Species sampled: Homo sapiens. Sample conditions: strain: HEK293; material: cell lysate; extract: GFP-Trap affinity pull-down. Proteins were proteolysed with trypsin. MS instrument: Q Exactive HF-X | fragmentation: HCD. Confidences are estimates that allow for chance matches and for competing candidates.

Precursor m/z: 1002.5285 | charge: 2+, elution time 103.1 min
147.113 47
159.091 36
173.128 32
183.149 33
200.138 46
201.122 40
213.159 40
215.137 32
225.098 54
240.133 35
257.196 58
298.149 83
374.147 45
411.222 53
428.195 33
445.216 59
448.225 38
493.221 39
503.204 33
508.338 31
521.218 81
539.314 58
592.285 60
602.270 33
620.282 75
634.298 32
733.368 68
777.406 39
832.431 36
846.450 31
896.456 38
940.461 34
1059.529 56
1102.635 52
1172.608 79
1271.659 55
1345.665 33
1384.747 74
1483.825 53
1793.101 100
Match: GMGGAFVLVLYDEIKKYT
Assignment confidence: 0.99
PTMs: none
Theoretical neutral mass: 2003.0438 Da
Backbone bonds with an ion: 9 of 17
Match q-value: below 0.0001
Source protein: ADP/ATP translocase 2 (SLC25A5, P05141)
Neutral mass: 2003.042 Da
Stretches of unproven order: G1-A5, D12-I14, K16-T18
Ions assigned:
  374.147 b5
  411.222 y3
  493.221 a6
  503.204 b6-H2O
  521.218 b6
  539.314 y4
  592.285 a7
  602.270 b7-H2O
  620.282 b7
  733.368 b8
  832.431 b9
  896.456 y7
  1059.529 y8
  1172.608 y9
  1271.659 y10
  1384.747 y11
  1483.825 y12